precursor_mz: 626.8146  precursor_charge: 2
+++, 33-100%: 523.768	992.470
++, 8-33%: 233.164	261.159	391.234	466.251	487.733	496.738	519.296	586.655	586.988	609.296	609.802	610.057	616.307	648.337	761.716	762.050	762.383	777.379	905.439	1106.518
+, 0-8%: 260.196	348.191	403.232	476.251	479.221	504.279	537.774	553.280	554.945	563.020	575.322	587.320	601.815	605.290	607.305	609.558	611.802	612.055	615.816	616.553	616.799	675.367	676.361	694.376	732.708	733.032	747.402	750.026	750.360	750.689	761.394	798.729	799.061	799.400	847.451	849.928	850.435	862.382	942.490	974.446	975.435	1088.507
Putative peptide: FLSQEEQMLK [99%]
Mods: none | Molecular formula: C55H89N13O18S | Monoisotopic mass: 1251.6169 Da | Error: -1.8 ppm | Cleavages seen: 9 of 9 | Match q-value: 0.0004 | Precursor neutral mass: 1251.615 Da
Matched peaks: 233.164 is a2 | 260.196 is y2 | 261.159 is b2 | 348.191 is b3 | 391.234 is y3 | 476.251 is b4 | 487.733 is y8-H2O^2 | 496.738 is y8^2 | 519.296 is y4 | 553.280 is y9^2 | 605.290 is b5 | 648.337 is y5 | 777.379 is y6 | 905.439 is y7 | 992.470 is y8 | 1088.507 is b9-H2O | 1106.518 is b9

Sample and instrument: Proteolytic enzyme: trypsin. Note that the data were acquired on LTQ Orbitrap Velos with CID fragmentation.